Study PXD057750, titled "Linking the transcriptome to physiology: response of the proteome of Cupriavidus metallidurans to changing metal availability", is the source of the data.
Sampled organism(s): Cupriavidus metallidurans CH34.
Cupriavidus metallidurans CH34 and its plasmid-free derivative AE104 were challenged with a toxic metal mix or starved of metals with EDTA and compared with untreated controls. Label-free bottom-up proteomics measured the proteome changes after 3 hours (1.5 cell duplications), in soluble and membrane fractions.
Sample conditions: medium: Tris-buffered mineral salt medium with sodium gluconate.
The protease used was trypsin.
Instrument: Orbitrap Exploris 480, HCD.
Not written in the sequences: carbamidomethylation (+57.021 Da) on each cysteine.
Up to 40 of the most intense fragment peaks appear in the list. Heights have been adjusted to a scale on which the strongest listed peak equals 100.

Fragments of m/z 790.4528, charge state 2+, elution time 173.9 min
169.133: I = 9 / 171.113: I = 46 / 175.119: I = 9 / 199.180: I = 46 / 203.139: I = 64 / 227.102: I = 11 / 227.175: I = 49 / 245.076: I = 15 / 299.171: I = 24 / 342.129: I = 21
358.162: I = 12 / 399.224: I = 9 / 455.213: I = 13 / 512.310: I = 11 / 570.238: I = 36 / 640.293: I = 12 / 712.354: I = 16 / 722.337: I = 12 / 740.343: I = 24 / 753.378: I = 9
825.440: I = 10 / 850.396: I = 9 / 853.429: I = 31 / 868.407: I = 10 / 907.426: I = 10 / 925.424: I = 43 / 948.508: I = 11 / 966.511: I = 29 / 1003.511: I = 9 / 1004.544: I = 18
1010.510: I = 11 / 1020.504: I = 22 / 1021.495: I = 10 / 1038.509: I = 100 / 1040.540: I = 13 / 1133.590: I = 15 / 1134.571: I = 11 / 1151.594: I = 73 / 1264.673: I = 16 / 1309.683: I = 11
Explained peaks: 203.139 [y2]; 171.113 [b2]; 299.171 [b3]; 640.293 [b6]; 753.378 [b7]; 868.407 [b8]; 925.424 [b9]; 1038.509 [b10]; 1151.594 [b11]; 1264.673 [b12]; 850.396 [b8-H2O]; 1020.504 [b10-H2O]; 1133.590 [b11-H2O]; 1134.571 [b11-NH3]; 1010.510 [a10]; 199.180 [internal LL-CO]; 227.102 [internal PE]; 227.175 [internal LL]; 245.076 [internal ED]; 342.129 [internal PED]; 358.162 [internal EDL]; 399.224 [internal LDGL]; 455.213 [internal PEDL]; 570.238 [internal PEDLD]
Hits: {"LGQPEDLDGLLLLLA": 0.99}
Mods: none | Theoretical neutral mass: 1578.8869 Da | Error: +2.6 ppm | Cleavages seen: 10 of 14 | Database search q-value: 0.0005 | Source protein: Short-chain dehydrogenase/reductase SDR (Rmet_1147, Q1LP93) | Residues: 228-242 | Neutral mass: 1578.891 Da | Specificity: one end was not made by the enzyme